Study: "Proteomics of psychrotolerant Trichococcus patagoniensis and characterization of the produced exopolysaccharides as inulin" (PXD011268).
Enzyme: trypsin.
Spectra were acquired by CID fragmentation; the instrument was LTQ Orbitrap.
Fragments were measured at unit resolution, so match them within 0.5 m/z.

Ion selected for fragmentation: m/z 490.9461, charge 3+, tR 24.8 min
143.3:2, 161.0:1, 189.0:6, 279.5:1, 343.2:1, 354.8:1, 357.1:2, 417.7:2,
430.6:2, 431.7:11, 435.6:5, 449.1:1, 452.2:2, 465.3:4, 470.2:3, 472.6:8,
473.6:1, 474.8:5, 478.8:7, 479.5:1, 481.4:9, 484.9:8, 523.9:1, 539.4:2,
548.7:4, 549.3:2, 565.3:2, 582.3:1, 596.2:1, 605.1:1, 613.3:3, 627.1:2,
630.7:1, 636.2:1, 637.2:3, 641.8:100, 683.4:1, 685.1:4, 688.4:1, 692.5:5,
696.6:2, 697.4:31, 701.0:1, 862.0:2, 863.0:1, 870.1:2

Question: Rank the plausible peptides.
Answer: STGEIIGKDVNLPK
Confidence: 99%
Lower-ranked matches: n/a

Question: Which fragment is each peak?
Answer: b(2) 189.0; y(8)^2+ 435.6; precursor-H2O^3+ 484.9; y(11)^2+ 613.3; y(12)^2+ 641.8; y(6) 685.1; y(13)^2+ 692.5; y(8) 870.1

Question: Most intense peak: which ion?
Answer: m/z 641.8 is assigned as y(12)^2+, that is, the last 12 residues (GEIIGKDVNLPK), charge 2+.